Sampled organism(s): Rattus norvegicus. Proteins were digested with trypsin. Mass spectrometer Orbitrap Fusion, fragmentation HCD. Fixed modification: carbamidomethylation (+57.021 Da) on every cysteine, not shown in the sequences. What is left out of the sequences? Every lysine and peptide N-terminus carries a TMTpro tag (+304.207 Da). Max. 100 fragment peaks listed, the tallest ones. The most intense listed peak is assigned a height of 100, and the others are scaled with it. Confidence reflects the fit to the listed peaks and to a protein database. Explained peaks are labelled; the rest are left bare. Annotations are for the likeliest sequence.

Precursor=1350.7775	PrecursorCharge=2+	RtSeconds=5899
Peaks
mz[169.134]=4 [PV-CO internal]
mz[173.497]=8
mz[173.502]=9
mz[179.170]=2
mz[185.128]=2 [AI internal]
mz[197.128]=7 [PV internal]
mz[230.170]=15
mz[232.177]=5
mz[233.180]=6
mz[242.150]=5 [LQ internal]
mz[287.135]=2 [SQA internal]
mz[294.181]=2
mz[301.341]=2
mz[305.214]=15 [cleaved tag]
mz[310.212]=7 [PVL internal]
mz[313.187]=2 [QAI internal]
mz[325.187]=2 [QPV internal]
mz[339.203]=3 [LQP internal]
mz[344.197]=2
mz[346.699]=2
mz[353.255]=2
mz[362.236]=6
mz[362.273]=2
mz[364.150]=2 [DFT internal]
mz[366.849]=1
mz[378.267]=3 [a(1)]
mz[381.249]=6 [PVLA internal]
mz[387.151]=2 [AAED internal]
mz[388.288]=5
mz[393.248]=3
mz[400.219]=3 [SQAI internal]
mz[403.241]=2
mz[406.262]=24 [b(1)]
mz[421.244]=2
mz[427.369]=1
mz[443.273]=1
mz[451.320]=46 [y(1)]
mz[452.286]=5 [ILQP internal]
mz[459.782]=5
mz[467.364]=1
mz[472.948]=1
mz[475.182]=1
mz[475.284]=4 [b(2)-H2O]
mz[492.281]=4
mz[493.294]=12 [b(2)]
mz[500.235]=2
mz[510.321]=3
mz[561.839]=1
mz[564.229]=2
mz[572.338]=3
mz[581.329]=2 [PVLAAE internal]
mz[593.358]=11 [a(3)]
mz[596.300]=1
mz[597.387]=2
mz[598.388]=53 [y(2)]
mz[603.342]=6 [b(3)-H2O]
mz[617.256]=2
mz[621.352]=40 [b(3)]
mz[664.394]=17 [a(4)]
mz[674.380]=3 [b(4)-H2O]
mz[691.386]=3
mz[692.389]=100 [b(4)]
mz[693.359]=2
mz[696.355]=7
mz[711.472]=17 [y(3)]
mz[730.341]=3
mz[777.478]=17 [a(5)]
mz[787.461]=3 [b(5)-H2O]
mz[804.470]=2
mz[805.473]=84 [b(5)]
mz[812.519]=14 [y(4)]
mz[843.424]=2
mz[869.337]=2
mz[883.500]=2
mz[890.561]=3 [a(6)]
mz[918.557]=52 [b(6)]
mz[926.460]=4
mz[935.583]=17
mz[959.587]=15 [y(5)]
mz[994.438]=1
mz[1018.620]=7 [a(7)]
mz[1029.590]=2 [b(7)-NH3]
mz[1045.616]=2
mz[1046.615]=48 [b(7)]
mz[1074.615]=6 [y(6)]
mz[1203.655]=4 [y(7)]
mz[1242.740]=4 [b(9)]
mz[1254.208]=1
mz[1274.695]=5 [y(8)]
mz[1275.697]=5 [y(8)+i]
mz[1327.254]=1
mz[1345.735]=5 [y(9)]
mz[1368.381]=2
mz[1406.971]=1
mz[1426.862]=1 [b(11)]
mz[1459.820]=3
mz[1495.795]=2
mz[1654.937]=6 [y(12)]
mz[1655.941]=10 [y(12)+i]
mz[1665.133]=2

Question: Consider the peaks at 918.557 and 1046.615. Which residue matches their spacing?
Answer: gap=128.058; residue=glutamine (Q); residue mass=128.059

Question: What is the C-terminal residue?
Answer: It is lysine (K).

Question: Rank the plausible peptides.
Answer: TSQAILQPVLAAEDFTIFK
Confidence: 99%

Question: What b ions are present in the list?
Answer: b1, b2, b3, b4, b5, b6, b7, b9 and b11.

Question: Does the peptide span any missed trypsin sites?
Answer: Zero missed sites.

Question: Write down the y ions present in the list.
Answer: y1, y2, y3, y4, y5, y6, y7, y8, y9 and y12.